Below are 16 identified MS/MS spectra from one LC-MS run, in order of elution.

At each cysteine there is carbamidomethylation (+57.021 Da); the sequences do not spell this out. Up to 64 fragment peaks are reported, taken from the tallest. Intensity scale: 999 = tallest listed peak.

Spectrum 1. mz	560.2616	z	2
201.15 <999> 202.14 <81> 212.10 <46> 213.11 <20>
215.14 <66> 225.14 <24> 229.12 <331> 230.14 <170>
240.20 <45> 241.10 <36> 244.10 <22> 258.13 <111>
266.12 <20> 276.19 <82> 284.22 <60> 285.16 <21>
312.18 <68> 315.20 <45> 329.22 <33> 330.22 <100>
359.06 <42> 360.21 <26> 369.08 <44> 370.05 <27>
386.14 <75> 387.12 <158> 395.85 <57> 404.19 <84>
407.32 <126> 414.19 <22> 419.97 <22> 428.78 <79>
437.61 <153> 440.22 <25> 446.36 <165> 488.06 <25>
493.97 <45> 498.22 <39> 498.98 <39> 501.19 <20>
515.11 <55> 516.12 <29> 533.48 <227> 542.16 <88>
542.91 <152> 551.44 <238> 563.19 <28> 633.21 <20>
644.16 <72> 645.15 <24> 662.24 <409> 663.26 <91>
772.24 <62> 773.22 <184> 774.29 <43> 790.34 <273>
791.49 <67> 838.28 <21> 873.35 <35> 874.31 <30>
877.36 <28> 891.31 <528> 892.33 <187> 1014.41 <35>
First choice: DLTQEEQEK, probability 99%
Mods: none | Error: -0.4 ppm | Matched intensity: 59% | Order not shown by the fragments: D1-L2, E8-K9
Peak annotations: a2 = 201.15, b2 = 229.12, y2-H2O or y4-H2O++ = 258.13, y2 = 276.19, b3-H2O = 312.18, b3 = 330.22, y3 = 404.19, b4-H2O = 440.22, y7++ = 446.36, parent-H2O++ = 551.44, y5 = 662.24, y5 M+1 = 663.26, y6-H2O = 772.24, y6 = 790.34, y6 M+1 = 791.49, y7-H2O = 873.35, y7 = 891.31, y7 M+1 = 892.33

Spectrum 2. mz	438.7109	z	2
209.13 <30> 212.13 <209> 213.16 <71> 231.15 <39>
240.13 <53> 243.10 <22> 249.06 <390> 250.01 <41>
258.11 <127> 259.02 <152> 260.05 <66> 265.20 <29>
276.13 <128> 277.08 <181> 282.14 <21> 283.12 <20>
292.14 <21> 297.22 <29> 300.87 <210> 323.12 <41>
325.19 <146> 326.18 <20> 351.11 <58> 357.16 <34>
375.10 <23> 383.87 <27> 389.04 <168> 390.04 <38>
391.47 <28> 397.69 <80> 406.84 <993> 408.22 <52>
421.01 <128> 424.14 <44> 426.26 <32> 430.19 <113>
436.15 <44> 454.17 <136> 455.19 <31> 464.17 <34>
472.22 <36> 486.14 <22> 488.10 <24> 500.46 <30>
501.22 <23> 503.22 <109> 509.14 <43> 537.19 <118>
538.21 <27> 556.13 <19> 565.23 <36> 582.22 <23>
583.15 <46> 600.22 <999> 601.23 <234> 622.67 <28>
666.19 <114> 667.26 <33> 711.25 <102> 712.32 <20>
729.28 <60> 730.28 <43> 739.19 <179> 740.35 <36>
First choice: M[+15.9949]EPNIEK, probability 99%
Mods: oxidation on M1 | Error: +1.6 ppm | Matched intensity: 45% | Order not shown by the fragments: none
Peak annotations: a2 = 249.06, y2-H2O = 258.11, b2-H2O = 259.02, y2 = 276.13, b2 = 277.08, y5++ = 300.87, y3 = 389.04, y3 M+1 = 390.04, b4 = 488.10, y4 = 503.22, b5-H2O = 583.15, y5 = 600.22, b5 = 601.23, y6 = 729.28, b6 = 730.28

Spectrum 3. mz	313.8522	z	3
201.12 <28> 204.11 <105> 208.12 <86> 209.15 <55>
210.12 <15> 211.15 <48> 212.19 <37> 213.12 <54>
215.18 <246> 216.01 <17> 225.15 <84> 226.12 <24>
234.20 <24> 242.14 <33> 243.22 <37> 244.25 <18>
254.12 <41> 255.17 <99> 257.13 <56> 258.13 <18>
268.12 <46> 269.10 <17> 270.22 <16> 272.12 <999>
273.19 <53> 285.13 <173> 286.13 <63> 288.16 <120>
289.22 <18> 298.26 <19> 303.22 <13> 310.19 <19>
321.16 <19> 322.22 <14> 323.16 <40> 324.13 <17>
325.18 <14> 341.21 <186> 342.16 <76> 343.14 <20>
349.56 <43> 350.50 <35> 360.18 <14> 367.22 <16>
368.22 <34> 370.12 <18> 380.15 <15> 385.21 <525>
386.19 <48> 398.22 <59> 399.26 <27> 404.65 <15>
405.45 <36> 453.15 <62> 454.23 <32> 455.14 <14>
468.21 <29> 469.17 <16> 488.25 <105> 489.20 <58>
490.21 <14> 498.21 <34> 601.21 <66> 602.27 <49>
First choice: IQPIFHGK, probability 90%
Mods: none | Error: +1.0 ppm | Matched intensity: 13% | Order not shown by the fragments: I1-Q2, G7-K8
Peak annotations: y2 = 204.11, b2-NH3 = 225.15, b2 = 242.14, y3 = 341.21, y4 = 488.25, y5 = 601.21

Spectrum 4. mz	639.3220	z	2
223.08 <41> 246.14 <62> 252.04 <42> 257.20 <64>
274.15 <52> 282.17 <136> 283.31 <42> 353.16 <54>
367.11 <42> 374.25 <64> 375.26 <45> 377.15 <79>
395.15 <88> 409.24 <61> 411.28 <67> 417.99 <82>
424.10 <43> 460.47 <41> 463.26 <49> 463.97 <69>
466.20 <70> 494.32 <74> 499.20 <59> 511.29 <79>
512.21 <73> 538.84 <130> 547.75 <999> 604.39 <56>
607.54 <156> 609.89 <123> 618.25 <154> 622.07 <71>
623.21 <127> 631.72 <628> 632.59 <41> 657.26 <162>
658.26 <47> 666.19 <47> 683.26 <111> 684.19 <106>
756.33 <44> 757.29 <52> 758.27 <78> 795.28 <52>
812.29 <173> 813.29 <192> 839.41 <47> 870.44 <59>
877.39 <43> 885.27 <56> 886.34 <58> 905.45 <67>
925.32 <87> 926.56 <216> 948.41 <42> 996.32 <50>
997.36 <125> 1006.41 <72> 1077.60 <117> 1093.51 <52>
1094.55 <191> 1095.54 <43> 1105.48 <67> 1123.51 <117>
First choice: M[+15.9949]NM[+15.9949]LVINGTPR, probability 90%
Mods: oxidation on M1 and oxidation on M3 | Error: +2.1 ppm | Matched intensity: 9% | Order not shown by the fragments: M1-M3, I6-G8, P10-R11
Peak annotations: b3 = 409.24, a4 = 494.32, b5-NH3 = 604.39, y6 = 657.26, y6 M+1 = 658.26, y7 = 756.33, a8 = 877.39, b8 = 905.45, b9 = 1006.41

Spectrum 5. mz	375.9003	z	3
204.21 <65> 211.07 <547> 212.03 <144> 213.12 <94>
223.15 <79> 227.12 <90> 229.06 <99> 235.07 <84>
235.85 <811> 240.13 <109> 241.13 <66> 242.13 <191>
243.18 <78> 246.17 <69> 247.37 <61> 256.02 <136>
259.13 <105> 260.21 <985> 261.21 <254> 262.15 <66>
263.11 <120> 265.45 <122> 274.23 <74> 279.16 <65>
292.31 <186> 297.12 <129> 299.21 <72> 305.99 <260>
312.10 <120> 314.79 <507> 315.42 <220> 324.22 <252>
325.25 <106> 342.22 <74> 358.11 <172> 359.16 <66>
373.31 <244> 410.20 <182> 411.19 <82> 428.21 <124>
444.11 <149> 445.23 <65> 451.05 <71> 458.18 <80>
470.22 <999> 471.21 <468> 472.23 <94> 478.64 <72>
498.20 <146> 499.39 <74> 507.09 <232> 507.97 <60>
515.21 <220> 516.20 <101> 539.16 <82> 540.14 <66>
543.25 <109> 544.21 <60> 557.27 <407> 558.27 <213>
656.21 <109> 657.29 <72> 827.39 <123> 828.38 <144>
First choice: LGKEEVPILK, probability 99%
Mods: none | Error: -1.3 ppm | Matched intensity: 40% | Order not shown by the fragments: L9-K10
Peak annotations: y4++ = 235.85, y2-H2O = 242.13, y2 = 260.21, b5++ = 279.16, b3 = 299.21, y3 = 373.31, b4-H2O = 410.20, b4 = 428.21, y4 = 470.22, y8++ = 478.64, y9++ = 507.09, b5 = 557.27, b6 = 656.21, y7 = 827.39

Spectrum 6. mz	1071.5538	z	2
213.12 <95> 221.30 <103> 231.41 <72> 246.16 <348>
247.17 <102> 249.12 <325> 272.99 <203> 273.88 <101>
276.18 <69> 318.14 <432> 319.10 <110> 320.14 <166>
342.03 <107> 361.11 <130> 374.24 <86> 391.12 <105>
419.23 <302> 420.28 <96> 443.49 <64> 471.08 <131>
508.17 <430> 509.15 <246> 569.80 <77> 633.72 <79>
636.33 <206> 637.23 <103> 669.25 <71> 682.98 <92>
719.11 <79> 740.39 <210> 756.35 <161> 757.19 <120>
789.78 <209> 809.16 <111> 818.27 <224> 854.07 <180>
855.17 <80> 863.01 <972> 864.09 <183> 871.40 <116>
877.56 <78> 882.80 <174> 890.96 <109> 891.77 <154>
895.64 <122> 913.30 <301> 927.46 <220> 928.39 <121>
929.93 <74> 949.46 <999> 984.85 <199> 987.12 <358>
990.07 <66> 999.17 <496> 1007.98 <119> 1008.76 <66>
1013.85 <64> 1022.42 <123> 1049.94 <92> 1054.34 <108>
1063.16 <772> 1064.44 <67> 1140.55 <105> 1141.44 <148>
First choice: VAFTPDEEIGRGPHKFDVK, probability 99%
Mods: none | Error: +1.2 ppm | Matched intensity: 34% | Order not shown by the fragments: V1-F3, P5-I9, G10-R11, G12-H14, V18-K19
Peak annotations: y2 = 246.16, b3 = 318.14, y3 = 361.11, a4 = 391.12, b4 = 419.23, b4 M+1 = 420.28, y4 = 508.17, y5 = 636.33, y5 M+1 = 637.23, y6-NH3 or y13++ = 756.35, b8-H2O = 871.40, y16++ = 913.30, y8 = 927.46, y8 M+1 = 928.39, b17++ = 949.46, y10 = 1140.55

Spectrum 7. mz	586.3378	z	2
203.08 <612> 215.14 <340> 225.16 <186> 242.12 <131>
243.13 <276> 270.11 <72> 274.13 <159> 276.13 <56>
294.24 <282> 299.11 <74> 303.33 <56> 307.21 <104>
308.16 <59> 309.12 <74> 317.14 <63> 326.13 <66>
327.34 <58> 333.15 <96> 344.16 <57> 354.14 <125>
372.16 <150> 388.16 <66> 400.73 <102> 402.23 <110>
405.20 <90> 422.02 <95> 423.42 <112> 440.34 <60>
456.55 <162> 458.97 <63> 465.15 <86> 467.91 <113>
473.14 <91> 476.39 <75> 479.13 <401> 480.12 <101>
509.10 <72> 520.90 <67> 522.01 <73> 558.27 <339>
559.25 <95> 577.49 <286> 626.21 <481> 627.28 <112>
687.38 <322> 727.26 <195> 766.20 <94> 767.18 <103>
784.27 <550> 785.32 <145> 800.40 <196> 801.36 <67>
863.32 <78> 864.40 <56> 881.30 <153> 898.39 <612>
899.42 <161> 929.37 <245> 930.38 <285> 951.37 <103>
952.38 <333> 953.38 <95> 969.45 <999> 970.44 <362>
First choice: ELELEGVVKR, probability 99%
Mods: none | Error: +0.2 ppm | Matched intensity: 27% | Order not shown by the fragments: G6-V7, K9-R10
Peak annotations: a2 = 215.14, b2-H2O = 225.16, b2 = 243.13, y2 = 303.33, b3-H2O = 354.14, b3 = 372.16, y7++ = 400.73, y3 = 402.23, y8++ = 465.15, y9++ = 522.01, y5 = 558.27, y5 M+1 = 559.25, parent-H2O++ = 577.49, y6 = 687.38, y7 = 800.40, y7 M+1 = 801.36, y8 = 929.37

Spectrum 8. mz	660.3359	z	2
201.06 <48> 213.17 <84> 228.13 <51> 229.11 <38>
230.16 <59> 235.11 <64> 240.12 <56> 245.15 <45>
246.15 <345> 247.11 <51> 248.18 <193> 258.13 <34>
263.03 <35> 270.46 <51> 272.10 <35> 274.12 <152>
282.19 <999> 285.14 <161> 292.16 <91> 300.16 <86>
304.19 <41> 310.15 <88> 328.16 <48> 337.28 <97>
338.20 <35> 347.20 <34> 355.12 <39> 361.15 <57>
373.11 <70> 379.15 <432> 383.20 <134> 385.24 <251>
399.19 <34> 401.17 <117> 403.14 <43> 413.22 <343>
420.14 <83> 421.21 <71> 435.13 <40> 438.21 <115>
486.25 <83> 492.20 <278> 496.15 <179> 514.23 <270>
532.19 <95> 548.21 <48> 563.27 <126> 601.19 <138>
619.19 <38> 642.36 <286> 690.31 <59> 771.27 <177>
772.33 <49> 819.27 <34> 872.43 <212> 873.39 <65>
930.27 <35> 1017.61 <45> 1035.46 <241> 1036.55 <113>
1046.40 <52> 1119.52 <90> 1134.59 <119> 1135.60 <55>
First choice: GQVYTGLYQYK, probability 90%
Mods: none | Error: +1.1 ppm | Matched intensity: 24% | Order not shown by the fragments: G1-Q2, G6-L7, Y10-K11
Peak annotations: b3 = 285.14, y2-H2O = 292.16, y2 = 310.15, a4 or y3-H2O = 420.14, y3 = 438.21, b5-NH3 = 532.19, y4 = 601.19, y6 = 771.27, y6 M+1 = 772.33, y7 = 872.43, y7 M+1 = 873.39, y8-H2O = 1017.61, y8 = 1035.46, y8 M+1 = 1036.55, y9 = 1134.59, y9 M+1 = 1135.60

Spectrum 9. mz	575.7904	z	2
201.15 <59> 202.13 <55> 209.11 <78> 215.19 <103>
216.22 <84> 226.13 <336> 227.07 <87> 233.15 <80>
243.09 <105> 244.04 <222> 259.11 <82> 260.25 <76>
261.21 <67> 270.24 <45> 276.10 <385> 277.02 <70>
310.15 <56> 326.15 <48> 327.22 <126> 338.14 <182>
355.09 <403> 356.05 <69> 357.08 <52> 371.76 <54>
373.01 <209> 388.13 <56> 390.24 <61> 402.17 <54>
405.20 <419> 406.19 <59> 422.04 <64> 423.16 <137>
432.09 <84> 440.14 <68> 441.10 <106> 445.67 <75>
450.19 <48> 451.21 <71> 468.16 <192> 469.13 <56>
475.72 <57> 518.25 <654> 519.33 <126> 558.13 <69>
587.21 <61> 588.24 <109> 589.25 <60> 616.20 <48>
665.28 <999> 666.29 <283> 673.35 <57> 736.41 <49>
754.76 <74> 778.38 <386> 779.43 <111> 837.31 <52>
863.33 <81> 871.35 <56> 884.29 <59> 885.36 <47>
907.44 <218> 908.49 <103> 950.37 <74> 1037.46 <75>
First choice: ENELFIETR, probability 99%
Mods: none | Error: -0.3 ppm | Matched intensity: 62% | Order not shown by the fragments: E1-N2, T8-R9
Peak annotations: b2-H2O = 226.13, b2 = 244.04, y2-NH3 = 259.11, y2 = 276.10, b3-H2O = 355.09, b3 = 373.01, y3-NH3 = 388.13, y3 = 405.20, y3 M+1 = 406.19, b4-H2O = 468.16, y4 = 518.25, y4 M+1 = 519.33, b5-NH3 = 616.20, y5 = 665.28, y5 M+1 = 666.29, y6 = 778.38, y6 M+1 = 779.43, y7 = 907.44, y7 M+1 = 908.49

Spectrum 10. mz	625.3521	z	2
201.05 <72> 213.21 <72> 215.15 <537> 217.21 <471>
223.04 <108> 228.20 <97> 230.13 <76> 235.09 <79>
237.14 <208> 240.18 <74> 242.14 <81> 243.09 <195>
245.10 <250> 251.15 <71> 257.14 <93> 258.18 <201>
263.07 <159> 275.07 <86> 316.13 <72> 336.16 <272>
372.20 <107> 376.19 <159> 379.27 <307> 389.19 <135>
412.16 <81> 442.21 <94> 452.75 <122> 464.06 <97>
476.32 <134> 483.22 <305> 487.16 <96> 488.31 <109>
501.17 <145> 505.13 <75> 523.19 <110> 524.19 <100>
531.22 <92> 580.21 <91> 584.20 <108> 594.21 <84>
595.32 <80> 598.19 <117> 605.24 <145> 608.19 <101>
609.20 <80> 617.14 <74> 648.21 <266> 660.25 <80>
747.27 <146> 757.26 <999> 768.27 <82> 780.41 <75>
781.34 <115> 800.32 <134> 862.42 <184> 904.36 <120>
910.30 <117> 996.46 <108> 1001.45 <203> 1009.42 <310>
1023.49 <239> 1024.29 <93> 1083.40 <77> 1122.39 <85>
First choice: KVLEWAFTQK, probability 90%
Mods: none | Error: +2.4 ppm | Matched intensity: 11% | Order not shown by the fragments: K1-V2, L3-E4, Q9-K10
Peak annotations: b2 = 228.20, y2-H2O = 257.14, y2-NH3 = 258.18, y2 = 275.07, y3 = 376.19, a4 = 442.21, y4-H2O = 505.13, y4 = 523.19, y5 = 594.21, y6 = 780.41

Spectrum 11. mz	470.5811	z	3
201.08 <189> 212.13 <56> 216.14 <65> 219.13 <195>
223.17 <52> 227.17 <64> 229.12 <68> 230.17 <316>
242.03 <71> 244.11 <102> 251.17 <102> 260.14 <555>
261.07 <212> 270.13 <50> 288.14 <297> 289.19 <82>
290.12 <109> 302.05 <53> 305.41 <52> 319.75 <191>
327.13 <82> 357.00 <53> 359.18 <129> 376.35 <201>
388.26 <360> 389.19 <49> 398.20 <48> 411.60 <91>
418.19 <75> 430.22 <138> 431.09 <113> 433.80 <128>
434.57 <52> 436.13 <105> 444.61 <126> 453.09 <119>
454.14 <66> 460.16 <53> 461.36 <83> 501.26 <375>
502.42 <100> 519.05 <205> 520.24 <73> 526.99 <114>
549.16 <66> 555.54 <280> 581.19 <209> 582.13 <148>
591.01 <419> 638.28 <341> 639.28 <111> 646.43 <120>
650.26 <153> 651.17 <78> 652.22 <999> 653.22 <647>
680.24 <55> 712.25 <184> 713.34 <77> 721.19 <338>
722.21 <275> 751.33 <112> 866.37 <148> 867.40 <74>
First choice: TQAGWDIHIGGVR, probability 99%
Mods: none | Error: +0.2 ppm | Matched intensity: 33% | Order not shown by the fragments: T1-Q2, G10-R13
Peak annotations: b2-H2O = 212.13, b2 = 230.17, y5++ or y7+++ = 251.17, y6++ = 319.75, y7++ = 376.35, y4 = 388.26, y4 M+1 = 389.19, y8++ = 433.80, y5 = 501.26, y5 M+1 = 502.42, y9++ = 526.99, y10++ = 555.54, y11++ = 591.01, y6 = 638.28, y6 M+1 = 639.28, y7 = 751.33, y8 = 866.37, y8 M+1 = 867.40

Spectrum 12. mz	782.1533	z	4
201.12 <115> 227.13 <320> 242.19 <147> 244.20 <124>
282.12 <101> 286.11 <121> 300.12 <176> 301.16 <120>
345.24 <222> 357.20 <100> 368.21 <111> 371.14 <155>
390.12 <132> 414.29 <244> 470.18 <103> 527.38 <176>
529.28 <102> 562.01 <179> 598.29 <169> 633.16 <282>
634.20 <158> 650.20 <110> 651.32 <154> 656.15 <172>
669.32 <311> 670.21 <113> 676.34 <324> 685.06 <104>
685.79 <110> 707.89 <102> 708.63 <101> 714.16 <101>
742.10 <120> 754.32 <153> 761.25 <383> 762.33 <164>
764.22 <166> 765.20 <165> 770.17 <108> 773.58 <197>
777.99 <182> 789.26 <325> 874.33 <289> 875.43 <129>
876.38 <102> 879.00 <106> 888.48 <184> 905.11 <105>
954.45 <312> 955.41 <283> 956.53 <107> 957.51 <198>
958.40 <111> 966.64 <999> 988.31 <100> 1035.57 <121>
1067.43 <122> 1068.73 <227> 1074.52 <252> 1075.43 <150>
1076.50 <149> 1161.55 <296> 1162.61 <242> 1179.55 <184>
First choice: KGLDIAALGDIKPSDFDAHSSLIQNETNR, probability 99%
Mods: none | Error: +1.7 ppm | Matched intensity: 37% | Order not shown by the fragments: K1-D4, L8-D10, I11-D17, A18-H19, S21-L22, N25-E26, T27-R29
Peak annotations: b3-NH3 = 282.12, y3 = 390.12, b4 = 414.29, b5 = 527.38, b6 = 598.29, y5 = 633.16, b7-H2O = 651.32, b7 = 669.32, b7 M+1 = 670.21, y6 = 761.25, y6 M+1 = 762.33, b23+++ = 789.26, y7 = 874.33, y7 M+1 = 875.43, b17++ = 879.00, b10 = 954.45, y9 = 1074.52, y9 M+1 = 1075.43, y10 = 1161.55, y10 M+1 = 1162.61

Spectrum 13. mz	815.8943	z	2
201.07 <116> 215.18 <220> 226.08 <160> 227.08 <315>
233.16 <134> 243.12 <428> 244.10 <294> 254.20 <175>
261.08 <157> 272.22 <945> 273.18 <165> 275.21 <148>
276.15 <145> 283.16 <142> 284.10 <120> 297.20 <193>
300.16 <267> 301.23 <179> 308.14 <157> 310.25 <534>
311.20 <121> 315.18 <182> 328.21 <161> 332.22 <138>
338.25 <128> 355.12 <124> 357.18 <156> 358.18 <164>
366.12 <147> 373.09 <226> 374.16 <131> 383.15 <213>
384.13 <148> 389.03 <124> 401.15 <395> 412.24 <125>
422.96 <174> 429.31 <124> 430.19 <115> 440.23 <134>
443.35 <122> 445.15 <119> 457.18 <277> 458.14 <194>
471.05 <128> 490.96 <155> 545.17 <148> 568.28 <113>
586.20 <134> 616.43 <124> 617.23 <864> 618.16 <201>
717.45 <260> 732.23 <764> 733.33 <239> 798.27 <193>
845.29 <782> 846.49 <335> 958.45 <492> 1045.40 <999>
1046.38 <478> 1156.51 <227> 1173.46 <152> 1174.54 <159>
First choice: TGLEGQSLLDCFYK, probability 99%
Mods: only the fixed ones | Error: +2.0 ppm | Matched intensity: 54% | Order not shown by the fragments: T1-L3, Y13-K14
Peak annotations: b3 = 272.22, y2 = 310.25, a4 = 373.09, b4-H2O = 383.15, b4 = 401.15, b5-H2O or y3-NH3 = 440.23, y3 = 457.18, b5 = 458.14, b6-H2O = 568.28, b6 = 586.20, y4 = 617.23, y4 M+1 = 618.16, y5 = 732.23, y5 M+1 = 733.33, y6 = 845.29, y7 = 958.45, y8 = 1045.40, y8 M+1 = 1046.38, b11-H2O or y9-NH3 = 1156.51, y9 = 1173.46, b11 = 1174.54

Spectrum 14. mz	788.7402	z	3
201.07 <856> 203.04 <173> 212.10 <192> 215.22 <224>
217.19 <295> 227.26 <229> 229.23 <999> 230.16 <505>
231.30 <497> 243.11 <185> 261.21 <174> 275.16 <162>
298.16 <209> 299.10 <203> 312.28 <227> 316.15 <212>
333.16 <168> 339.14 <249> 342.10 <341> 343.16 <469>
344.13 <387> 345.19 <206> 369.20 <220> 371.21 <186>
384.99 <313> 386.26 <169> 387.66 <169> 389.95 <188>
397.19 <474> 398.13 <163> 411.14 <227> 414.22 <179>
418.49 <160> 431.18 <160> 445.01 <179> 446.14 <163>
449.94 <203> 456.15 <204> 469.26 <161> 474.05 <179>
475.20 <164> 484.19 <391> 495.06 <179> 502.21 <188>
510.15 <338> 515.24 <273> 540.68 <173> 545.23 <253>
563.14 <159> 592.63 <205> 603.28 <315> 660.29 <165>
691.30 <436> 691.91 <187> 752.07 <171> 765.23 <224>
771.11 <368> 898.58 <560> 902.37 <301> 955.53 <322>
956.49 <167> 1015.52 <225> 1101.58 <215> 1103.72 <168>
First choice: DLLSEYDFPGDDVPVVKGSALK, probability 90%
Mods: none | Error: +3.9 ppm | Matched intensity: 26% | Order not shown by the fragments: D1-L2, S4-D7, P9-V13, P14-V16, K17-K22
Peak annotations: a2 = 201.07, b2 = 229.23, y2-NH3 = 243.11, b3 = 342.10, b4-H2O = 411.14, y9++ = 449.94, y6 = 603.28, y14++ = 691.30, y15++ = 765.23, y9 = 898.58

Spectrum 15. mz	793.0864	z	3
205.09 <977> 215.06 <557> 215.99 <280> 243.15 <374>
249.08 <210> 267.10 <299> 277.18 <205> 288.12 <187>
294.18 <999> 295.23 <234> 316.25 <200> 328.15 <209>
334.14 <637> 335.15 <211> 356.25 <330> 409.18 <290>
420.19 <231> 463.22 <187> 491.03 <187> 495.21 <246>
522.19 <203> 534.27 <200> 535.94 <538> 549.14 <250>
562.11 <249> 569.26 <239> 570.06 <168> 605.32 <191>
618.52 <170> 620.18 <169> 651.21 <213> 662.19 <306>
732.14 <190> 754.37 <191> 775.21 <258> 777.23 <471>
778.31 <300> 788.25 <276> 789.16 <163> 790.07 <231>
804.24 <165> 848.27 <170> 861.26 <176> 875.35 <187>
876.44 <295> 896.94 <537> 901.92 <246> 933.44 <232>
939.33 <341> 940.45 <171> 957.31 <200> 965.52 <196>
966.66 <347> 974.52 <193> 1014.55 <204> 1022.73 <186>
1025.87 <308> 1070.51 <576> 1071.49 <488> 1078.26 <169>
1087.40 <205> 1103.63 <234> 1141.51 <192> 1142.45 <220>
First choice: DVIEEPIHDLLDISGWELRK, probability 90%
Mods: none | Error: +2.0 ppm | Matched intensity: 16% | Order not shown by the fragments: D1-V2, I7-H8, D9-L11, D12-I13, G15-K20
Peak annotations: b2 = 215.06, b3 = 328.15, y6 = 788.25, y6 M+1 = 789.16, y14++ = 848.27, y7 = 875.35, y15++ = 896.94, b8 = 933.44, y17++ = 1025.87, y9 = 1103.63

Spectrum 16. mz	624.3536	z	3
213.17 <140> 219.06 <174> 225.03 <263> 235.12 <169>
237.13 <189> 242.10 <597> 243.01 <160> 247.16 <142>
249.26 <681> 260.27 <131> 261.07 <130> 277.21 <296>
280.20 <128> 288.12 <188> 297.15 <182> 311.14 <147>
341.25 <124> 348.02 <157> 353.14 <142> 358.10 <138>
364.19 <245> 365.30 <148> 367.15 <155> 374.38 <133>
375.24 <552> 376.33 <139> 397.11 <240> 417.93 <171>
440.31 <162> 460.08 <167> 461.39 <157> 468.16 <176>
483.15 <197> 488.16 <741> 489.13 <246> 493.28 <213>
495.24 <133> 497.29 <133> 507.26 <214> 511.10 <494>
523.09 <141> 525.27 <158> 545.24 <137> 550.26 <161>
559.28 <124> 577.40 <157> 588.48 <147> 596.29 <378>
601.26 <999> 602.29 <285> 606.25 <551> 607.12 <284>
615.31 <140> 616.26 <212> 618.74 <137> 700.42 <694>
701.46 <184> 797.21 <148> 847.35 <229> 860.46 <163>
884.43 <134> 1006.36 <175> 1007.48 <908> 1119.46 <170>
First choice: LYSFLQNGTFVLLSLR, probability 99%
Mods: none | Error: +2.0 ppm | Matched intensity: 48% | Order not shown by the fragments: L1-Y2, L5-Q6, N7-T9, L15-R16
Peak annotations: a2 = 249.26, b2 = 277.21, y2 = 288.12, y3-NH3 = 358.10, b3 = 364.19, y3 = 375.24, y3 M+1 = 376.33, y4 = 488.16, y4 M+1 = 489.13, b4 = 511.10, b10-H2O++ = 577.40, a5 = 596.29, y5 = 601.26, y5 M+1 = 602.29, b5-H2O = 606.25, b5-H2O M+1 = 607.12, y6 = 700.42, y6 M+1 = 701.46, y7 = 847.35, y10 = 1119.46

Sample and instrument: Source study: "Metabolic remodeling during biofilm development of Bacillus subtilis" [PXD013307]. The biological material was derived from Bacillus subtilis subsp. subtilis NCIB 3610 = ATCC 6051 = DSM 10. Time-resolved study of metabolic remodeling during pellicle biofilm development in Bacillus subtilis, combining metabolomics, transcriptomics and proteomics. Biofilm cells were sampled at time points from 8 to 32 hours of growth; these runs are proteomic analyses of late biofilm time points. The sample: strain: NCIB 3610; material: pellicle biofilm cells; time: 32 h. Enzyme: trypsin. Fragmentation = HCD. Expect fragment mass errors of up to 0.5 m/z.